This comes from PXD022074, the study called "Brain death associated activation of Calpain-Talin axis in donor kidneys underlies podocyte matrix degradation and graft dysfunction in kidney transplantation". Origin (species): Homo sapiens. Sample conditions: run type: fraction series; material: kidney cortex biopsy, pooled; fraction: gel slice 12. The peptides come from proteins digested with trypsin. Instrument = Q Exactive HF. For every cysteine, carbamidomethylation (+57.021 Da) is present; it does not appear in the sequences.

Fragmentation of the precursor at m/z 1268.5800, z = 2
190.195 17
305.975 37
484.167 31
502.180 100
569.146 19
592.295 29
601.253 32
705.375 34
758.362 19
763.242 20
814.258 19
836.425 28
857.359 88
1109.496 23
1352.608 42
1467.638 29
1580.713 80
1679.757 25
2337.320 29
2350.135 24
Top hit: (ac)-AEGSDVANAVLDGADCIMLSGETAK [toss-up, 40%]
Neutral mass: 2535.145 Da
Fragment annotation:
* 484.167 = b5-H2O
* 502.180 = b5
* 592.295 = y6
* 601.253 = b6
* 705.375 = y7
* 836.425 = y8
* 857.359 = b9
* 1352.608 = y13
* 1467.638 = y14
* 1580.713 = y15